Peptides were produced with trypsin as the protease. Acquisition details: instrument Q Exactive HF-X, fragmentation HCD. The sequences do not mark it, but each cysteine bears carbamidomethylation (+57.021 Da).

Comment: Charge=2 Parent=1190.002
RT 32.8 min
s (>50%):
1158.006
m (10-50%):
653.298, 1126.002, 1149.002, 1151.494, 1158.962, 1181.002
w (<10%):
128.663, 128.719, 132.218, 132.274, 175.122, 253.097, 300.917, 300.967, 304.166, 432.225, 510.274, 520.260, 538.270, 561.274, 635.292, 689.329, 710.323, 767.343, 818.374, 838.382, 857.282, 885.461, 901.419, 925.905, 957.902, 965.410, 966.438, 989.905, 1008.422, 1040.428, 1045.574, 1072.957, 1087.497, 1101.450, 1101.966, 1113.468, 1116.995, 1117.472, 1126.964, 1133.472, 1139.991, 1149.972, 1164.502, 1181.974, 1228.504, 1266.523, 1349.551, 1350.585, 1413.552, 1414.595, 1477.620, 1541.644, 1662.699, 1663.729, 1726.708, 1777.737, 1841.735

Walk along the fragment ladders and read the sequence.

Converting the precursor at m/z 1190.002 (2+) to neutral mass gives 2377.989 Da.

In the y series, reading runs from the C-terminus and begins at water plus a proton (19.018):
y1 175.122: +156.104 = R
y2 304.166: +129.044 = E
y3 432.225: +128.059 = Q
y4 561.274: +129.049 = E
y5 689.329: +128.055 = Q
y6 818.374: +129.045 = E
y7 965.410: +147.036 = M(+15.99)
y8 1151.494: +186.084 = W
y9 1266.523: +115.029 = D
y10 1413.552: +147.029 = M(+15.99)
y ion 1726.708: +313.156 = a gap that this step does not resolve
y ion 1841.735: +115.027 = D
From the last y ion up to MH+: 537.26 = a gap that this step does not resolve

b series (read from the N-terminus; start 1.007, a proton):
b ion 538.270: +537.263 = a gap that this step does not resolve
b ion 653.298: +115.028 = D
b ion 710.323: +57.025 = G
b ion 767.343: +57.020 = G
b ion 838.382: +71.039 = A
b ion 966.438: +128.056 = Q
b ion 1113.468: +147.030 = M(+15.99)
b ion 1228.504: +115.036 = D
b ion 1414.595: +186.091 = W

These singly charged ions give only part of the sequence: [537.263 Da]DGGAQM[+15.9949]DWM[+15.9949]EQEQER.

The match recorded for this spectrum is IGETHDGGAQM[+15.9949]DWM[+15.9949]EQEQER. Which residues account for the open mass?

The gap of 537.263 is IGETH, calculated 537.255.
Whole peptide: calculated 2377.954 Da, measured 2377.989.

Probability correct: 0.99
Interpreted peaks:
| m/z | ion |
|---|---|
| 175.122 | y1 |
| 304.166 | y2 |
| 432.225 | y3 |
| 510.274 | a5 |
| 520.260 | b5-H2O |
| 538.270 | b5 |
| 561.274 | y4 |
| 635.292 | b6-H2O |
| 653.298 | b6 |
| 689.329 | y5 |
| 710.323 | b7 |
| 767.343 | b8 |
| 818.374 | y6 |
| 838.382 | b9 |
| 901.419 | y7-CH4SO |
| 957.902 | y16-CH4SO²⁺ |
| 965.410 | y7 |
| 966.438 | b10 |
| 989.905 | y16²⁺ |
| 1008.422 | y17-CH4SO²⁺ |
| 1040.428 | y17²⁺ |
| 1087.497 | y8-CH4SO |
| 1113.468 | b11 |
| 1133.472 | y8-H2O |
| 1151.494 | y8 |
| 1158.006 | precursor-CH4SO²⁺ |
| 1164.502 | b12-CH4SO |
| 1181.002 | precursor-H2O²⁺ |
| 1228.504 | b12 |
| 1266.523 | y9 |
| 1350.585 | b13-CH4SO |
| 1413.552 | y10 |
| 1414.595 | b13 |
| 1477.620 | y11-CH4SO |
| 1541.644 | y11 |
| 1662.699 | y14-CH4SO |
| 1726.708 | y14 |
| 1777.737 | y15-CH4SO |
| 1841.735 | y15 |